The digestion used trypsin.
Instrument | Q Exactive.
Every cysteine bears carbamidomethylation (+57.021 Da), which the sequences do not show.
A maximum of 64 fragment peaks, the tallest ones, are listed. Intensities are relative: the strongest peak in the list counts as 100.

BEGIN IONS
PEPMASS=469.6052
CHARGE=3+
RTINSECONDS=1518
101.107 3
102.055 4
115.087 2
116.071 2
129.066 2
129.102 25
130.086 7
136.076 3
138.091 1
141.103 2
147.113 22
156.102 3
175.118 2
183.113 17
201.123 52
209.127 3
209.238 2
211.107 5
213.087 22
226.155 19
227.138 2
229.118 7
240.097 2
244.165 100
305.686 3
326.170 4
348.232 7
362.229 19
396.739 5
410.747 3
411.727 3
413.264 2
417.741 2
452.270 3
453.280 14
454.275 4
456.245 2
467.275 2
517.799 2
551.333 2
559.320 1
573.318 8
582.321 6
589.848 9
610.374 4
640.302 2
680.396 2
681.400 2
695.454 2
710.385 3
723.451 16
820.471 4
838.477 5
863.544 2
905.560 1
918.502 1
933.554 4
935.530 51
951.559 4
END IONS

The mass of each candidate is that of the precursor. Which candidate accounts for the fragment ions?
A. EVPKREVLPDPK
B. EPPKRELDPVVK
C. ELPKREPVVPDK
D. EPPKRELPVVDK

A, namely EVPKREVLPDPK. b and y ion matches: 10 for A, 1 for B, 1 for C and 1 for D.

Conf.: 0.99
Peak assignments: 101.107 K immonium; 102.055 a1; 129.102 y1-H2O; 130.086 y1-NH3; 147.113 y1; 201.123 a2; 211.107 b2-H2O; 213.087 internal PD; 226.155 y2-H2O; 227.138 y2-NH3; 229.118 b2; 244.165 y2; 305.686 b5²⁺; 326.170 b3; 456.245 y4; 467.275 b8-H2O²⁺; 573.318 b10-H2O²⁺; 582.321 b10²⁺; 589.848 y10²⁺; 723.451 internal PKREVL; 820.471 b7-H2O; 838.477 b7; 933.554 b8-H2O; 935.530 y8-H2O; 951.559 b8